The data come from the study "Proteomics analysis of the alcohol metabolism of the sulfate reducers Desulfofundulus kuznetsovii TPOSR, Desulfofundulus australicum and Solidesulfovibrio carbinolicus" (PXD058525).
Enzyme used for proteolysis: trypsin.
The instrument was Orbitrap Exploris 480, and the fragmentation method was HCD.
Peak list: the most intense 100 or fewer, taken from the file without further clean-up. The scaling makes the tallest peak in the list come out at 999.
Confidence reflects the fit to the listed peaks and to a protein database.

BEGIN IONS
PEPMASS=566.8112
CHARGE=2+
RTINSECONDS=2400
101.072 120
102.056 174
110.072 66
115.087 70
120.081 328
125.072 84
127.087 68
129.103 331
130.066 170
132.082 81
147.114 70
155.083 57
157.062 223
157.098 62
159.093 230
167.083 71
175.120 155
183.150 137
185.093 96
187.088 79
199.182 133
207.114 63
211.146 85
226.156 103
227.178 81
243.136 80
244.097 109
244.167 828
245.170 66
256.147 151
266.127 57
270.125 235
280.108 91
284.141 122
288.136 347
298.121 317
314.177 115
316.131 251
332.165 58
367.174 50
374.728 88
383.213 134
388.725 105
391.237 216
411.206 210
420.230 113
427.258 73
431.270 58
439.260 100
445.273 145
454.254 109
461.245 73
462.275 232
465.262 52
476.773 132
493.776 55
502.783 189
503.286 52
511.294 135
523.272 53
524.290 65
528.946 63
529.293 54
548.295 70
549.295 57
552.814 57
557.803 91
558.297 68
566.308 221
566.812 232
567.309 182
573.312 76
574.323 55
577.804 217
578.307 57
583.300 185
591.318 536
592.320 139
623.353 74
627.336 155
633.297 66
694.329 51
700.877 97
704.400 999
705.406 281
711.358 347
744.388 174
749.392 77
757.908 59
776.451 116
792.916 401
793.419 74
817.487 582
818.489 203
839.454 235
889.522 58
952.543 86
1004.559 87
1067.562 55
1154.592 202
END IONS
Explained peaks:
ion	m/z
y1	147.114
y2	244.167
y3	391.237
y4	462.275
y5	591.318
y6	704.400
y7	817.487
b2	316.131
y1-H2O	129.103
y2-H2O	226.156
y5-H2O	573.312
y8-NH3++	493.776
b2-H2O	298.121
b3-H2O	411.206
b4-H2O	524.290
a1	102.056
a2	288.136
precursor-H2O++	557.803
precursor-NH3++	558.297
precursor++	566.812
IL-CO internal	199.182
IL internal	227.178
LE internal	243.136
ILEA internal	427.258
LEAF internal	461.245
imm. F	120.081
imm. W	159.093
y2 13C	245.170
precursor++ 13C	567.309
y5 13C	592.320
y6 13C	705.406
y7 13C	818.489
Match: EWILEAFPK
Estimated probability: 99%
Modified residues: none
Molecular formula: C56H81N11O14
Calculated mass: 1131.5964 Da
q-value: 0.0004
Measured neutral mass: 1131.608 Da